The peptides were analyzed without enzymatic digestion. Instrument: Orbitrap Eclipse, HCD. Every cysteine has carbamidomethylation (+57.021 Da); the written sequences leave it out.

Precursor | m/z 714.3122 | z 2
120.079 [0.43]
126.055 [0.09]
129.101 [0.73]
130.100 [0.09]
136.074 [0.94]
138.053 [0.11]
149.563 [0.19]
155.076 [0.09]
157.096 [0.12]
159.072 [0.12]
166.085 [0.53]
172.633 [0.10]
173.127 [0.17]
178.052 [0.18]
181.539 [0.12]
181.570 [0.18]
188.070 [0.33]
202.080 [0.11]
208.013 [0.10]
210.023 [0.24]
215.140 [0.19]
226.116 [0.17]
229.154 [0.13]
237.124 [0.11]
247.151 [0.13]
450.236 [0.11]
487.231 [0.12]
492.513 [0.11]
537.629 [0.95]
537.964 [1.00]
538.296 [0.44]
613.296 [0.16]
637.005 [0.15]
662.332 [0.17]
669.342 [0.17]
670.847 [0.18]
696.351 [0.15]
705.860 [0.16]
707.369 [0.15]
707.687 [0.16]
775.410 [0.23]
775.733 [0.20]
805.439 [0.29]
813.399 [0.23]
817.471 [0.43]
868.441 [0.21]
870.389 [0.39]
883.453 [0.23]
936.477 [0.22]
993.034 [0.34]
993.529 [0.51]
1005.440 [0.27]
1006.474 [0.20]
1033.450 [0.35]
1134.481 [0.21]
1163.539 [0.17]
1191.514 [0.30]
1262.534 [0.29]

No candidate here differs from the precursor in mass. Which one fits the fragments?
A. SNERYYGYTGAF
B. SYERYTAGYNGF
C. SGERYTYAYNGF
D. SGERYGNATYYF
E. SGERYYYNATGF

Answer: A
Ion matches (b and y): 9 for A, 2 for B, 2 for C, 2 for D and 3 for E.

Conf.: 99%
Interpreted peaks: 166.085 is y(1), 237.124 is y(2), 202.080 is b(2), 487.231 is b(4), 870.389 is b(7), 1033.450 is b(8), 1134.481 is b(9), 1191.514 is b(10), 1262.534 is b(11), 1005.440 is a(8), 120.079 is immonium F, 136.074 is immonium Y